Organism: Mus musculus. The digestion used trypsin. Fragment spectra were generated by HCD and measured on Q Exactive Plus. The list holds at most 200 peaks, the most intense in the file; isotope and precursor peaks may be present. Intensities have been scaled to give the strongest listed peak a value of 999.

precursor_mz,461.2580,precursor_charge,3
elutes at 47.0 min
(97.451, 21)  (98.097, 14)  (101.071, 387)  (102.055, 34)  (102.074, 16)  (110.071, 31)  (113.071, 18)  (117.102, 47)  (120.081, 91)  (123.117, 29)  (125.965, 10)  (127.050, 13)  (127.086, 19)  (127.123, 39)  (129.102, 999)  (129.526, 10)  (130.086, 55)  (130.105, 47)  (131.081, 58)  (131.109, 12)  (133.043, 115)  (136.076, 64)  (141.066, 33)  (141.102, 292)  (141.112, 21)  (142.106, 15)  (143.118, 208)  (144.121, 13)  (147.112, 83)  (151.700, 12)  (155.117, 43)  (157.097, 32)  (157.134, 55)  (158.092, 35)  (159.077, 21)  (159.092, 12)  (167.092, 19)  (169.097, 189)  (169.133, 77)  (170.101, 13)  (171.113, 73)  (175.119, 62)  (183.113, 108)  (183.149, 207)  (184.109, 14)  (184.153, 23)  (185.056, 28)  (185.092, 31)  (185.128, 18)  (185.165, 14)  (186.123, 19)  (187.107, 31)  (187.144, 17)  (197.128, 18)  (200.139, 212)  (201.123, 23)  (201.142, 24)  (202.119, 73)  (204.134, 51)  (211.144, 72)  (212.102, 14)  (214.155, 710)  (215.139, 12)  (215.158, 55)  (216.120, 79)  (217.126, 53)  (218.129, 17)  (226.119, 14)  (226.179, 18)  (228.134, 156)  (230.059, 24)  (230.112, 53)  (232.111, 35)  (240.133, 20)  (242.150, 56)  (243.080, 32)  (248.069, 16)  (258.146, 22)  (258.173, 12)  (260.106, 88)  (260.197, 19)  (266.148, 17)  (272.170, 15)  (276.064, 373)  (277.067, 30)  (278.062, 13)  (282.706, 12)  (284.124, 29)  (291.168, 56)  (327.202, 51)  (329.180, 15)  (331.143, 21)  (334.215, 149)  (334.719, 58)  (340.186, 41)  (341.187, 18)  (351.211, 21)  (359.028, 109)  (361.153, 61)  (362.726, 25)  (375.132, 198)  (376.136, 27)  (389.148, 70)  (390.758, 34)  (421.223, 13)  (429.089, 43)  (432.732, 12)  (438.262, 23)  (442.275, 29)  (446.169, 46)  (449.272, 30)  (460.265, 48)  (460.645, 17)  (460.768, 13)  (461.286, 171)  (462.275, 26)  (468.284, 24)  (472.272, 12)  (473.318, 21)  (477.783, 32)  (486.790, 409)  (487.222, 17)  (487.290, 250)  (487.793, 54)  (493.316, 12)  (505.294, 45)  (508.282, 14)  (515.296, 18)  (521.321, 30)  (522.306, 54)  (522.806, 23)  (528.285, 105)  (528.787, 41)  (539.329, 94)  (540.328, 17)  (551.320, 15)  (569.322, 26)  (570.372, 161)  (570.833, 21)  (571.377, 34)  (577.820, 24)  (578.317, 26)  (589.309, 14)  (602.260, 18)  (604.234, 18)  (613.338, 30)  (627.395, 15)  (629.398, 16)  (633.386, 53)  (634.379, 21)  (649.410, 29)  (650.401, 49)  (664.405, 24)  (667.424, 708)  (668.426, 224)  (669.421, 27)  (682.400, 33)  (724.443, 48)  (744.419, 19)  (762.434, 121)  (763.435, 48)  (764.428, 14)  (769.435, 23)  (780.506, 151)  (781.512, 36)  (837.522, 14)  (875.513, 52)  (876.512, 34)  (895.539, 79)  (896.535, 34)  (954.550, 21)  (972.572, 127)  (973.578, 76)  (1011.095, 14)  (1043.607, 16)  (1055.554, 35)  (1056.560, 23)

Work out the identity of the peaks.
y1 +K (147.112); y2 +L (260.197); y4 +RG (473.318); y5 +P (570.372); y6 +P (667.424); y6^2 (334.215); y7 +I (780.506); y7^2 (390.758); y8 +D (895.539); y9^2 +C[Carbamidomethyl] (528.285); y10^2 +V (577.820); y11^2 +A (613.338); b1 +[Carbamidomethyl]-V (157.097); b2 +A (228.134); b3 +V (327.202); b5 +C[Carbamidomethyl]D (602.260); y1-NH3 (130.086); y6-NH3 (650.401); a1 (129.102); a2 (200.139); int. AVC[Carbamidomethyl] (331.143); int. PPR (351.211); int. VC[Carbamidomethyl]D (375.132); int. C[Carbamidomethyl]DI (389.148); int. AVC[Carbamidomethyl]D (446.169); int. PPRGL (521.321); C(cam) immonium (133.043); a1+i (130.105); a1+2i (131.109); a2+i (201.142); y6^2+i (334.719); int. VC[Carbamidomethyl]D+i (376.136); y9^2+i (528.787); y5+i (571.377); y10^2+i (578.317); y6+i (668.426); y7+i (781.512); y8+i (896.535)

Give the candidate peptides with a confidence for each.
[Carbamidomethyl]-VAVC[Carbamidomethyl]DIPPRGLK (85%)